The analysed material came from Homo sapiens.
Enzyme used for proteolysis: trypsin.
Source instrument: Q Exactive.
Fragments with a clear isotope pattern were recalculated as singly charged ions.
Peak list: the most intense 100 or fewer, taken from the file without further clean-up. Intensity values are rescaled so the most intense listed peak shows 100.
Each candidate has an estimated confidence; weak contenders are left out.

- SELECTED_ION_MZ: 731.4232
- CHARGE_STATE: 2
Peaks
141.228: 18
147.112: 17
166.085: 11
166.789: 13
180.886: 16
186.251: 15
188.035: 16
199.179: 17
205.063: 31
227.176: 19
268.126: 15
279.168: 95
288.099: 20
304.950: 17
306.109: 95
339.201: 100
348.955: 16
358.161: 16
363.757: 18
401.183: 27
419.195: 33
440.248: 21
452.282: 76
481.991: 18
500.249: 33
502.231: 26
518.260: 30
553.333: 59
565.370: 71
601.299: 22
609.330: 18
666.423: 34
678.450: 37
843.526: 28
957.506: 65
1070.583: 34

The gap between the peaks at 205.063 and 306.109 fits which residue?
Between the peaks lies a gap of 101.046, matching threonine (T), for which the residue mass is 101.048.

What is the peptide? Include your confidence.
{"GM(ox)TLVTPLQLLLF": "very strong"}

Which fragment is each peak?
166.085 [y1], 279.168 [y2], 843.526 [y7], 205.063 [b2], 306.109 [b3], 419.195 [b4], 518.260 [b5], 957.506 [b9], 1070.583 [b10], 288.099 [b3-H2O], 401.183 [b4-H2O], 500.249 [b5-H2O], 601.299 [b6-H2O], 199.179 [int LL-CO], 227.176 [int LL], 339.201 [int PLQ], 440.248 [int TPLQ], 452.282 [int PLQL], 565.370 [int PLQLL], 678.450 [int PLQLLL]

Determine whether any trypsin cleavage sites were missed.
Missed sites: 0.

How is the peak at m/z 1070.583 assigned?
m/z 1070.583 = b10; the first 10 residues (GMTLVTPLQL), charge 1+.

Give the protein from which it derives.
ATP-dependent RNA helicase A (DHX9, Q08211), residues 1058 to 1070.